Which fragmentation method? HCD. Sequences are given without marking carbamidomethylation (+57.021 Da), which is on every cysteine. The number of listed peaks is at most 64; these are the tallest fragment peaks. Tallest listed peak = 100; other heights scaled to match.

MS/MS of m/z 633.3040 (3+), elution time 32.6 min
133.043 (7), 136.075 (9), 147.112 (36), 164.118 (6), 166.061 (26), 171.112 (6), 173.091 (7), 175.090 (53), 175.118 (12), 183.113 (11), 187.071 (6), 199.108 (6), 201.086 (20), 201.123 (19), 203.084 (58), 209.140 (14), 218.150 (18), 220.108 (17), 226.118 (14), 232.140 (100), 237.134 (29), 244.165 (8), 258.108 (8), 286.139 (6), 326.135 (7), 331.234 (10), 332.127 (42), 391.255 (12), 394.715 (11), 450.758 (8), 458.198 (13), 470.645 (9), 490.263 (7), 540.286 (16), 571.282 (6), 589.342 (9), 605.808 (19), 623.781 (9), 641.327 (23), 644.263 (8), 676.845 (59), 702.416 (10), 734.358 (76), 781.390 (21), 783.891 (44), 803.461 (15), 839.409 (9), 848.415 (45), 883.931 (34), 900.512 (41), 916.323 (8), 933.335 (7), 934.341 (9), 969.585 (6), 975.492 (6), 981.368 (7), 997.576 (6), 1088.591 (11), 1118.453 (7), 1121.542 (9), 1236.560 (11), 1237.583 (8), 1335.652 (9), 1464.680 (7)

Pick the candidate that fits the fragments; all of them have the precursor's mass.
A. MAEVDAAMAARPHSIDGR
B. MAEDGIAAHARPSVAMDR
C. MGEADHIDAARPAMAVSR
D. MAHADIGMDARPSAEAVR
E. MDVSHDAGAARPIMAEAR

MAEVDAAMAARPHSIDGR, option A. Matched ions (b and y): 13 for A, 8 for B, 2 for C, 4 for D and 2 for E.

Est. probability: 99%
Peak labels: 175.118 y1+; 232.140 y2+; 781.390 y7+; 540.286 y10++; 605.808 y11++; 641.327 y12++; 676.845 y13++; 734.358 y14++; 783.891 y15++; 848.415 y16++; 883.931 y17++; 203.084 b2+; 332.127 b3+; 1335.652 y13-NH3+; 839.409 y16-H2O++; 175.090 a2+; 173.091 internal AE-CO; 183.113 internal SI-H2O; 187.071 internal DA; 201.086 internal AE; 201.123 internal SI; 258.108 internal DAA; 286.139 internal VDA